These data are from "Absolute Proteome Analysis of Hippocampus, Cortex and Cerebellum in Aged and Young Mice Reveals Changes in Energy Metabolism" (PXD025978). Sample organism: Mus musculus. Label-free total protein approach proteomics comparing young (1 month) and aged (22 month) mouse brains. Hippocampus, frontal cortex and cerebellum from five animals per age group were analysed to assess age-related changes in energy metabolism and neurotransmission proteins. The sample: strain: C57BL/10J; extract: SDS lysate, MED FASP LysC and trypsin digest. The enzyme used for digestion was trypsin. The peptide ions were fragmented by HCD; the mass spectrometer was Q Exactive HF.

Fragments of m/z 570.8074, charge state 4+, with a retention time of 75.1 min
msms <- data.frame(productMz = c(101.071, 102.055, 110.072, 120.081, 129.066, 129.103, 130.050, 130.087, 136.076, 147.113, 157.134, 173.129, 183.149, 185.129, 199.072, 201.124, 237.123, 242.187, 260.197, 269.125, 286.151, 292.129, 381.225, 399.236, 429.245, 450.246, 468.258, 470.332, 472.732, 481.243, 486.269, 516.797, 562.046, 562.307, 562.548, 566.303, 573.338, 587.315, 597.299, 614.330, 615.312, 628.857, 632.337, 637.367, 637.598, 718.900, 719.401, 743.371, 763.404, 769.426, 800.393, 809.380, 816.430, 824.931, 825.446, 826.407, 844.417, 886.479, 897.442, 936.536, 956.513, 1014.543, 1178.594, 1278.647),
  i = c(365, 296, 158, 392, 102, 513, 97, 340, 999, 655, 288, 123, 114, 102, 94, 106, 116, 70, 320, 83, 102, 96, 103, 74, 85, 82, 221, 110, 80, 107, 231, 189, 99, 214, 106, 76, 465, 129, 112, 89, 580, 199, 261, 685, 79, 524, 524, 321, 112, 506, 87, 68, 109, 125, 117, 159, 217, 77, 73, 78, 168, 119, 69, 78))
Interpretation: ERISEQTYQLSRW[+31.9898]TPIIK
Conf.: 85%
Runners-up: something else, probability 15%
Mods: dioxidation on W13
Molecular formula: C101H162N28O32
Monoisotopic mass: 2279.1910 Da
Precursor mass error: +4.2 ppm
Matched intensity: 71%
Bonds covered: 12 of 17
Protein: Syntaxin-binding protein 1 (Stxbp1, O08599)
Position in protein: 466-483
What each peak is: {"y1": 147.113, "y2": 260.197, "y4": 470.332, "y8^2": 516.797, "y9^2": 573.338, "y10^2": 637.367, "y11^2": 718.900, "y12^2": 769.426, "b2": 286.151, "b3": 399.236, "b4": 486.269, "b5": 615.312, "b6": 743.371, "b7": 844.417, "y1-18": 129.103, "y1-17": 130.087, "y2-18": 242.187, "y10-17^2": 628.857, "b2-17": 269.125, "b3-18": 381.225, "b4-18": 468.258, "b5-18": 597.299, "b7-18": 826.407, "a1": 102.055, "a5": 587.315, "precursor-18^4": 566.303, "internal IS-28": 173.129, "internal IS": 201.124, "internal YQ": 292.129, "immonium Q": 101.071, "immonium Y": 136.076, "y11^2 iso1": 719.401}